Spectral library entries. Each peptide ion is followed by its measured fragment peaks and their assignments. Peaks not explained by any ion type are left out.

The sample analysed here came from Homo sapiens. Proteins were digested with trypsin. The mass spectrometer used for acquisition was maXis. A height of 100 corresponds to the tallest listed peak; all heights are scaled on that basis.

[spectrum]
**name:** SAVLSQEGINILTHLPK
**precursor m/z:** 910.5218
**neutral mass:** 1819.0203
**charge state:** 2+
# Ion m/z|Abundance|label
258.1450|4|b3
371.2300|6|b4
465.2820|3|internal-ILTH
569.2960|2|b6-NH3
586.3230|3|b6
595.3590|3|y5
697.3570|7|b7-H2O
708.4460|14|y6
725.4170|3|y13^2
781.9510|4|y14^2
821.5100|2|y7
935.5710|11|y8
1048.6490|4|y9
1105.6680|18|y10
1112.6010|5|b11
1234.7140|12|y11
1345.7419|4|y12-NH3
1362.7820|11|y12
1449.8230|11|y13
1545.8550|3|y14-NH3
1820.0229|100|precursor
How sure: 99%

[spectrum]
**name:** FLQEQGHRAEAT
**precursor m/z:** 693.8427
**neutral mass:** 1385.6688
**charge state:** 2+
# Ion m/z|Abundance|label
389.2190|2|b3
518.2560|2|b4
547.2780|1|y5
620.3150|1|y11^2
684.3430|5|y6
685.3320|3|precursor-NH3^2
741.3730|3|y7
869.4250|5|y8
981.4500|3|y9-NH3
996.5090|4|b8
998.4630|10|y9
1067.5400|3|b9
1109.5100|9|y10-NH3
1126.5240|10|y10
1179.5490|2|b10-NH3
1196.5861|16|b10
1267.6219|14|b11
1386.6820|100|precursor
How sure: 99%

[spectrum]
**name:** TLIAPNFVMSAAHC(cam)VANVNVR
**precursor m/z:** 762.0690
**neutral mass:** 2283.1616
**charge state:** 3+
# Ion m/z|Abundance|label
672.3790|3|y6
714.8420|9|y13^2
931.4780|7|y8
1035.5270|11|y19^2
1057.5380|5|b10-NH3
1068.5389|15|y9
1297.6560|18|y12
1527.7650|7|y14
1788.8621|5|y16
1885.9210|100|y17
1956.9570|72|y18
How sure: 90%

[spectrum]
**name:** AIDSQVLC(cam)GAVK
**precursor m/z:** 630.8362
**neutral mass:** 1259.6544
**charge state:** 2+
# Ion m/z|Abundance|label
300.1560|8|b3
374.2410|10|y4
388.1660|7|internal-C(cam)GAV
497.2430|9|b5-H2O
534.2700|45|y5
647.3560|69|y6
746.4230|47|y7
857.4510|7|y8-NH3
874.4790|11|y8
961.5190|23|y9
1059.5330|15|y10-NH3
1076.5480|100|y10
How sure: 99%

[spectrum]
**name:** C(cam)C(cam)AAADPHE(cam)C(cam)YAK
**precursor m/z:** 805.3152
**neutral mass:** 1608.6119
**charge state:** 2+
# Ion m/z|Abundance|label
218.1490|2|y2
321.0710|8|b2
381.2110|2|y3
392.1070|20|b3
463.1420|13|b4
481.2080|2|y7^2
506.1880|3|a5
534.1800|5|b5
541.2500|3|y4
609.7680|3|y10^2
631.1970|4|b6-H2O
649.2040|15|b6
727.3120|1|y5
732.2600|2|b12^2
744.2760|2|internal-PHE(cam)C(cam)Y
796.8030|11|precursor-NH3^2
883.3280|4|b8
961.4180|41|y7
1069.4010|9|b9
1076.4550|11|y8
1147.4919|11|y9
1218.5129|6|y10
1289.5640|16|y11
1449.5820|1|y12
1463.5070|3|b12
1464.5100|3|b12+i
1609.6230|100|precursor
How sure: 85%
Other contenders: C(cam)C(cam)AAADPH(cam)EC(cam)YAK - 5%